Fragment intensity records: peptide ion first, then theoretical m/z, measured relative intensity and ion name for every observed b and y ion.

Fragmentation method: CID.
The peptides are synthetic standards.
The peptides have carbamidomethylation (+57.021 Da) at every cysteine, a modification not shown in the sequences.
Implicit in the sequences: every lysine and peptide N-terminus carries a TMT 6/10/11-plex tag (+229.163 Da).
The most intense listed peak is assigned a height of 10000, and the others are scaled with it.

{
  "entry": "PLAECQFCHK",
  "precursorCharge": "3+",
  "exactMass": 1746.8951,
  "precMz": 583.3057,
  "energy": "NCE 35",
  "mz": [188.642, 257.171, 327.223, 337.186, 376.276, 410.720, 440.307, 474.750, 511.344, 513.335, 554.765, 619.286, 640.387, 654.805, 673.365, 686.821, 711.347, 800.417, 820.434, 928.476, 948.492, 1075.544, 1235.575, 1237.566],
  "intensity": [300, 2400, 200, 1600, 7798, 1200, 2200, 300, 3899, 10000, 2200, 800, 6802, 700, 7402, 2100, 300, 1899, 2300, 4500, 200, 2200, 1100, 100],
  "ann": ["y1²⁺", "y2²⁺", "b1", "y3²⁺", "y1", "y4²⁺", "b2", "y5²⁺", "b3", "y2", "y6²⁺", "y7²⁺", "b4", "y8²⁺", "y3", "b9²⁺", "y9²⁺", "b5", "y4", "b6", "y5", "b7", "b8", "y7"]
}

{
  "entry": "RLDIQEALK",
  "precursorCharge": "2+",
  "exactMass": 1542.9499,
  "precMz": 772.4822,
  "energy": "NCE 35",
  "mz": [345.223, 376.276, 386.271, 489.360, 492.787, 499.355, 528.306, 560.397, 584.848, 614.382, 689.440, 727.466, 817.498, 855.525, 930.582, 984.568, 1045.609, 1055.605, 1158.693, 1168.689],
  "intensity": [200, 3799, 1200, 1400, 200, 600, 400, 3501, 200, 9302, 800, 1100, 1000, 600, 10000, 3201, 1100, 1400, 1899, 2700],
  "ann": ["y4²⁺", "y1", "b1", "y2", "b6²⁺", "b2", "b7²⁺", "y3", "b8²⁺", "b3", "y4", "b4", "y5", "b5", "y6", "b6", "y7", "b7", "y8", "b8"]
}

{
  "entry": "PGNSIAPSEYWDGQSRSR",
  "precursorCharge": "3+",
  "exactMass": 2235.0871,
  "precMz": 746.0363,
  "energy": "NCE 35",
  "mz": [262.151, 317.175, 345.686, 384.244, 403.199, 496.239, 498.287, 505.284, 577.771, 585.319, 633.343, 642.292, 685.808, 690.364, 698.403, 734.334, 769.441, 805.391, 826.395, 866.493, 869.911, 926.932, 953.525, 955.443, 987.979, 991.470, 1031.495, 1082.568, 1154.534, 1245.631, 1546.738],
  "intensity": [400, 100, 10000, 300, 400, 200, 500, 300, 1899, 1400, 400, 400, 300, 1801, 2400, 1700, 3799, 300, 400, 200, 700, 300, 400, 800, 500, 100, 2200, 1400, 200, 600, 2600],
  "ann": ["y2", "y5²⁺", "y6²⁺", "b2", "y7²⁺", "y8²⁺", "b3", "y4", "y9²⁺", "b4", "y5", "y10²⁺", "y11²⁺", "y6", "b5", "y12²⁺", "b6", "y7", "y14²⁺", "b7", "y15²⁺", "y16²⁺", "b8", "y17²⁺", "b16²⁺", "y8", "b17²⁺", "b9", "y9", "b10", "b12"]
}

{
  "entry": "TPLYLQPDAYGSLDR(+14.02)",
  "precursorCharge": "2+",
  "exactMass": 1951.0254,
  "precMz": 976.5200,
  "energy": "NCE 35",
  "mz": [331.218, 417.246, 504.278, 541.355, 561.299, 704.418, 706.346, 724.362, 762.888, 795.400, 811.415, 817.502, 910.427, 945.561, 1007.479, 1135.538, 1157.640, 1228.677, 1248.622, 1391.741, 1411.685, 1524.769, 1535.794, 1621.822, 1648.878, 1763.905],
  "intensity": [1899, 100, 400, 1100, 500, 3000, 200, 600, 600, 8999, 1801, 3501, 400, 10000, 9102, 1899, 5200, 600, 3000, 400, 1500, 100, 200, 5200, 100, 2000],
  "ann": ["b1", "y3", "y4", "b3", "y5", "b4", "y12²⁺", "y6", "y13²⁺", "y7", "y14²⁺", "b5", "y8", "b6", "y9", "y10", "b8", "b9", "y11", "b10", "y12", "y13", "b12", "y14", "b13", "b14"]
}

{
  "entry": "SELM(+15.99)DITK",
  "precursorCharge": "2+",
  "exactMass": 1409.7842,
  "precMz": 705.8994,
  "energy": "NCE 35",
  "mz": [317.202, 376.276, 426.739, 446.245, 477.323, 483.281, 559.329, 590.407, 821.391, 852.470, 934.475, 965.554, 1035.523, 1094.596],
  "intensity": [678, 1526, 339, 2034, 2034, 678, 1356, 10000, 5425, 678, 1017, 847, 678, 678],
  "ann": ["b1", "y1", "y5²⁺", "b2", "y2", "y6²⁺", "b3", "y3", "b5", "y5", "b6", "y6", "b7", "y7"]
}

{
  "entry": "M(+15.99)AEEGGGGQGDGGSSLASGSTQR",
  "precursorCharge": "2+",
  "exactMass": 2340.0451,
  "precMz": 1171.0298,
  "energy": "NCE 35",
  "mz": [548.279, 577.285, 635.311, 706.328, 763.349, 819.432, 820.371, 877.392, 906.464, 993.496, 1050.517, 1062.472, 1107.539, 1119.494, 1222.566, 1234.521, 1279.587, 1348.564, 1407.646, 1435.596, 1464.667, 1521.689, 1522.628, 1578.710, 1635.712, 1706.749, 1764.774, 1793.781, 1893.817, 1964.854],
  "intensity": [300, 300, 600, 1200, 100, 300, 200, 100, 400, 200, 300, 400, 10000, 200, 300, 4700, 600, 100, 100, 200, 400, 300, 200, 400, 1700, 200, 600, 100, 100, 300],
  "ann": ["y5", "b3", "y6", "b4", "b5", "y8", "b6", "b7", "y9", "y10", "y11", "b9", "y12", "b10", "y13", "b11", "y14", "b13", "y15", "b14", "y16", "y17", "b15", "y18", "b16", "b17", "y20", "b18", "y21", "y22"]
}

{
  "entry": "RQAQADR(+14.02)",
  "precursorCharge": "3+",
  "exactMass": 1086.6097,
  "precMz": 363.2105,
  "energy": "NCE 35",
  "mz": [189.135, 193.639, 252.132, 257.669, 287.651, 293.187, 304.162, 351.680, 357.216, 375.199, 386.271, 392.735, 450.248, 503.257, 574.294, 585.367, 702.353],
  "intensity": [3401, 500, 100, 600, 100, 100, 600, 500, 5000, 2000, 2800, 600, 10000, 800, 400, 200, 200],
  "ann": ["y1", "b1²⁺", "y4²⁺", "b2²⁺", "y5²⁺", "b3²⁺", "y2", "y6²⁺", "b4²⁺", "y3", "b1", "b5²⁺", "b6²⁺", "y4", "y5", "b3", "y6"]
}

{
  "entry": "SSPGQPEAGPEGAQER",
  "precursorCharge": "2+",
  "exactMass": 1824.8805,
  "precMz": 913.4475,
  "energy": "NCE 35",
  "mz": [317.202, 404.234, 432.220, 501.287, 503.257, 558.308, 560.279, 634.797, 686.367, 689.321, 711.834, 755.350, 783.420, 786.374, 843.396, 983.500, 1040.521, 1043.475, 1140.528, 1266.616, 1268.587, 1323.638, 1325.608, 1394.675, 1422.661, 1509.693, 1522.734, 1651.776],
  "intensity": [800, 3000, 300, 200, 100, 600, 3401, 200, 7500, 200, 500, 300, 100, 1000, 1899, 1400, 800, 300, 10000, 3101, 300, 300, 700, 500, 4099, 1200, 200, 900],
  "ann": ["b1", "b2", "y3", "b3", "y4", "b4", "y5", "y12²⁺", "b5", "y6", "y14²⁺", "y15²⁺", "b6", "y7", "y8", "b8", "b9", "y10", "y11", "b11", "y12", "b12", "y13", "b13", "y14", "y15", "b14", "b15"]
}

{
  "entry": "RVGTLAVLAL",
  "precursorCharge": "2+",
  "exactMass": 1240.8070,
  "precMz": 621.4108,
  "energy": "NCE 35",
  "mz": [203.139, 316.223, 378.750, 386.271, 414.269, 415.292, 542.361, 599.413, 756.493, 757.482, 827.530, 926.598, 1039.682],
  "intensity": [870, 435, 1740, 870, 2174, 10000, 5654, 870, 870, 870, 2610, 4348, 1305],
  "ann": ["y2", "y3", "b5²⁺", "b1", "b6²⁺", "y4", "b3", "y6", "b5", "y8", "b6", "b7", "b8"]
}

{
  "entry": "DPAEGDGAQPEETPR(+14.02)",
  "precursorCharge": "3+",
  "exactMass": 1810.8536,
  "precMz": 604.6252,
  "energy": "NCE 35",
  "mz": [189.135, 286.187, 345.197, 371.690, 387.235, 435.719, 442.250, 499.749, 513.287, 516.278, 585.773, 642.330, 645.320, 650.294, 699.351, 734.339, 742.373, 814.378, 870.432, 871.399, 942.437, 1070.495],
  "intensity": [220, 549, 220, 6593, 879, 4834, 110, 549, 1428, 659, 989, 1428, 440, 330, 330, 220, 10000, 659, 1098, 989, 769, 2527],
  "ann": ["y1", "y2", "b1", "y6²⁺", "y3", "y7²⁺", "b2", "y9²⁺", "b3", "y4", "y11²⁺", "b4", "y5", "y12²⁺", "b5", "y14²⁺", "y6", "b6", "y7", "b7", "b8", "b9"]
}

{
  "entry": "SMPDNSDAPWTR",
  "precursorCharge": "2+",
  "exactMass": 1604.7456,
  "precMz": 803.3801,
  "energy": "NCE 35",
  "mz": [317.202, 448.243, 559.299, 630.336, 660.322, 745.363, 774.365, 832.395, 861.397, 946.438, 976.424, 1047.461, 1061.465, 1158.517, 1289.558, 1330.594, 1431.641],
  "intensity": [700, 1300, 700, 10000, 3000, 100, 300, 100, 200, 2700, 8901, 1300, 100, 1801, 300, 100, 200],
  "ann": ["b1", "b2", "y4", "y5", "b4", "y6", "b5", "y7", "b6", "y8", "b7", "b8", "y9", "y10", "y11", "b10", "b11"]
}

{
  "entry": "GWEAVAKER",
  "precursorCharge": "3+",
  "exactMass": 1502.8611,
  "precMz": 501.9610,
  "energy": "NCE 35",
  "mz": [175.119, 287.192, 304.162, 331.213, 366.732, 416.266, 451.785, 473.271, 516.306, 600.861, 602.314, 609.346, 661.419, 665.382, 673.351, 732.457, 772.419, 831.525, 843.456, 902.562],
  "intensity": [1300, 400, 100, 100, 300, 300, 5000, 600, 300, 3401, 3701, 400, 200, 10000, 9399, 400, 600, 100, 200, 100],
  "ann": ["y1", "b1", "y2", "y3²⁺", "y4²⁺", "y5²⁺", "y6²⁺", "b2", "y7²⁺", "b7²⁺", "b3", "y8²⁺", "y3", "b8²⁺", "b4", "y4", "b5", "y5", "b6", "y6"]
}

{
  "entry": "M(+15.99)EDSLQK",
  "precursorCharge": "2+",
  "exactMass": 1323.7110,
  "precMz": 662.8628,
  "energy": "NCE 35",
  "mz": [376.276, 617.418, 621.275, 704.450],
  "intensity": [3999, 2000, 6001, 10000],
  "ann": ["y1", "y3", "b3", "y4"]
}

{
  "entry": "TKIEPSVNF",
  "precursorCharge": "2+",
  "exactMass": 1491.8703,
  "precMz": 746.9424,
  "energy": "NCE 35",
  "mz": [280.129, 331.218, 379.198, 466.230, 514.331, 557.847, 563.282, 607.381, 664.403, 688.476, 801.560, 930.602, 1114.687, 1162.667, 1213.756],
  "intensity": [200, 200, 100, 2500, 600, 3501, 1500, 4399, 10000, 400, 700, 3799, 300, 200, 700],
  "ann": ["y2", "b1", "y3", "y4", "b5²⁺", "b6²⁺", "y5", "b7²⁺", "b8²⁺", "b2", "b3", "b4", "b6", "y8", "b7"]
}